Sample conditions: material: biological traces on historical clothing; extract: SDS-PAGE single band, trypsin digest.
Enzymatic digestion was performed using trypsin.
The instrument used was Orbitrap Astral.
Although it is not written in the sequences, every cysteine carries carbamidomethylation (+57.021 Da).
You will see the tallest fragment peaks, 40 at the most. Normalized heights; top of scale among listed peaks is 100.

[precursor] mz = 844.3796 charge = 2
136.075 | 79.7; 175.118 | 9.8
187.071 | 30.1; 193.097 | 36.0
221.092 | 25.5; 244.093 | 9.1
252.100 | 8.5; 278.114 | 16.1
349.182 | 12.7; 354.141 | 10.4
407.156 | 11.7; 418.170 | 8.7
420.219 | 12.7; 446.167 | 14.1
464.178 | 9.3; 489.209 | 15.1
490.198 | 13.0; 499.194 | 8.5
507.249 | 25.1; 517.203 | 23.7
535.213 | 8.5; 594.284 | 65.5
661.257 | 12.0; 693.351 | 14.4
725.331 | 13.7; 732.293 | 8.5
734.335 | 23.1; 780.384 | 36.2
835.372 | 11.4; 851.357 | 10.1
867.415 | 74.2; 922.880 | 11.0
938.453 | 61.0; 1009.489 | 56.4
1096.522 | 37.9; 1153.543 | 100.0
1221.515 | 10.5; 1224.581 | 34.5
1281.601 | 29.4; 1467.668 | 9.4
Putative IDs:
1. GYGQ[Deamidated]GAGSAASSVSSASSR (very strong, 99%)
Modifications: deamidation on Q4
Formula: C66H106N22O30
Theoretical neutral mass: 1686.7445 Da
Matched intensity: 90%
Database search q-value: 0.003
Explained peaks: 175.118 is y1, 349.182 is y3, 420.219 is y4, 507.249 is y5, 594.284 is y6, 693.351 is y7, 780.384 is y8, 867.415 is y9, 938.453 is y10, 1009.489 is y11, 1096.522 is y12, 1153.543 is y13, 1224.581 is y14, 1281.601 is y15, 1467.668 is y17, 734.335 is y17²⁺, 221.092 is b2, 278.114 is b3, 407.156 is b4, 464.178 is b5, 535.213 is b6, 725.331 is y17-H2O²⁺, 446.167 is b5-H2O, 517.203 is b6-H2O, 661.257 is b8-H2O, 732.293 is b9-H2O, 193.097 is a2, 835.372 is p-H2O²⁺, 187.071 is int. GQ[Deamidated], 244.093 is int. GQ[Deamidated]G, 136.075 is Y immonium